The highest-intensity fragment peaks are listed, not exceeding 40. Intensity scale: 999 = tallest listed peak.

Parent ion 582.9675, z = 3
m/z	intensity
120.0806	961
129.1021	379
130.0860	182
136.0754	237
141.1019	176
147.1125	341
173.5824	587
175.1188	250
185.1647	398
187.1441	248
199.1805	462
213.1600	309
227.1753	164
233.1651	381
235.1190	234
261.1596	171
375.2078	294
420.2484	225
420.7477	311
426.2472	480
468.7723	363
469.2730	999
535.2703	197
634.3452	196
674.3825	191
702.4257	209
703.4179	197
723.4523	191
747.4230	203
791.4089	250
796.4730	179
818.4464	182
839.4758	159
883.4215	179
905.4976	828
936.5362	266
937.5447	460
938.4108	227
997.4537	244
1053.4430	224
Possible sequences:
  VIVVGNPANTNC(+45.99)LTASK | 0.60
Labelled peaks: 129.1021: y1-H2O | 130.0860: y1-NH3 | 147.1125: y1 | 185.1647: a2 | 213.1600: b2 | 997.4537: y9

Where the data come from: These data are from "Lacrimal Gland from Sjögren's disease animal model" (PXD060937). Taxon: Mus musculus. Conditions of this sample: material: lacrimal gland; strain: NOR/LtJ (NOD-derived); health: Sjögren's disease model (dry eye); time: 38 weeks of age; extract: urea lysate, S-Trap tryptic digest. Peptides were generated by digestion with trypsin. Setup: Orbitrap Fusion ETD, HCD.